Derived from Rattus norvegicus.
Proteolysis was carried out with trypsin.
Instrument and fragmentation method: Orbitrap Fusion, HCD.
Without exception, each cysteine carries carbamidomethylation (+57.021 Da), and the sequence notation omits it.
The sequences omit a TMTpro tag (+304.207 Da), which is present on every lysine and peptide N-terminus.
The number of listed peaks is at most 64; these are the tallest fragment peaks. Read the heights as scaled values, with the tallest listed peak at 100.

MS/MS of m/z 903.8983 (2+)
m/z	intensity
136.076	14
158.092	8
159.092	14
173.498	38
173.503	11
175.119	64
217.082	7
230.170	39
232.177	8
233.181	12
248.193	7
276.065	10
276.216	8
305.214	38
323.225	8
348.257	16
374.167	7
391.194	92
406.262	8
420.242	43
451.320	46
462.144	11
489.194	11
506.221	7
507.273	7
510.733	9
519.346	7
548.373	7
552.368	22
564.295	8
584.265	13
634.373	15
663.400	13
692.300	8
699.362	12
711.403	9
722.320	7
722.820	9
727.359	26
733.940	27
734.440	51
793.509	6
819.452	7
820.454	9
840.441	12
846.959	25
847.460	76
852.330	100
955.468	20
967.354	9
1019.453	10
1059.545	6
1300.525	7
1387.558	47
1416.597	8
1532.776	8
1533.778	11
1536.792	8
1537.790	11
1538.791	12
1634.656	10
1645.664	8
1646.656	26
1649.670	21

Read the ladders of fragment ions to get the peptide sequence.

From precursor m/z 903.8983 and charge 2+, the neutral mass comes to 1805.782 Da.

y series, C-terminal end first, starting from the mass of water plus a proton (19.018):
y1 175.119: +156.101 = R
y3 391.194: +216.075 = possibly D + T, or E + S
y4 506.221: +115.027 = D
y5 692.300: +186.079 = W
y6 852.330: +160.030 = C(+57.02)
y7 967.354: +115.024 = D
y(n) 1300.525: +333.171 = a gap that this step does not resolve
y(n) 1387.558: +87.033 = S
From the last y ion up to MH+: 419.23 = D with the terminal +304.21

b ions: N-terminus first, starting mass one proton (1.007):
b1 420.242: +419.235 = D with the terminal +304.21
b2 507.273: +87.031 = S
b3 564.295: +57.022 = G
b4 727.359: +163.064 = Y
b5 840.441: +113.082 = L/I
b6 955.468: +115.027 = D
b(n) 1416.597: +461.129 = a gap that this step does not resolve
Subtract the last b ion from the whole peptide (MH+, less water): 372.18 = a gap that this step does not resolve

That gives DSGYLDCWD<gap 216.075>R; these steps do not settle the rest. L stands for leucine or isoleucine, which have the same mass.

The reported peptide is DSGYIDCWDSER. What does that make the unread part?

The gap of 216.075 is SE, calculated 216.075.
Its calculated mass is 1805.785 Da, and the precursor gives 1805.782.

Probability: 99%
Matched peaks:
852.330: y6
391.194: y3
175.119: y1
1387.558: y11
420.242: b1
305.214: tag ion
727.359: b4
955.468: b6
159.092: imm W
136.076: imm Y
699.362: a4
840.441: b5
462.144: internal-DCW
489.194: y4-NH3
276.065: internal-DC
967.354: y7
1416.597: b9
158.092: y1-NH3
692.300: y5
564.295: b3
217.082: internal-SE
374.167: y3-NH3
1300.525: y10
507.273: b2
506.221: y4